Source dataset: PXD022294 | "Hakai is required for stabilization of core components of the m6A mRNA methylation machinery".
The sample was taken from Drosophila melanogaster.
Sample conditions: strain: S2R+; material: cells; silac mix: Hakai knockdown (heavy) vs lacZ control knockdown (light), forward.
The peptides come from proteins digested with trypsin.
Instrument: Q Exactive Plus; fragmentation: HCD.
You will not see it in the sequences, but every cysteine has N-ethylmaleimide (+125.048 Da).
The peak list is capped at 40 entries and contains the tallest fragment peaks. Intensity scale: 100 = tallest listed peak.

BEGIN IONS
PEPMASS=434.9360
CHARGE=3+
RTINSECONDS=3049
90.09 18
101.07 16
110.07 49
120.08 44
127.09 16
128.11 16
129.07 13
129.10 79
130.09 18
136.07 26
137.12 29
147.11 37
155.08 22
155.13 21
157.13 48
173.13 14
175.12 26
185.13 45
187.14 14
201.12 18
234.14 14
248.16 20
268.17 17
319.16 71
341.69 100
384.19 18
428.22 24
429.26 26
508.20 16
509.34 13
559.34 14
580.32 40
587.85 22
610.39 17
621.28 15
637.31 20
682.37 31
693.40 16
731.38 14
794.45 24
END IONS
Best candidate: KGPLITINYKR
Est. probability: 0.99
Elemental formula: C60H103N17O15
Monoisotopic mass: 1301.7820 Da
Mass error: +3.2 ppm
Backbone bonds with an ion: 6 of 10
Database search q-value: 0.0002
Protein match: N-acetylgalactosaminyltransferase 7 (Pgant7, Q8MV48)
Precursor neutral mass: 1301.786 Da
Order not fixed by the main ion series: P3-I5, N8-K10
Labelled peaks: 136.07 = Imm-Y | 175.12 = y1 | 268.17 = internal-GPL | 429.26 = p-NH3+++ | 509.34 = b5 | 559.34 = y9++ | 580.32 = y4 | 587.85 = y10++ | 610.39 = b6 | 693.40 = y5 | 794.45 = y6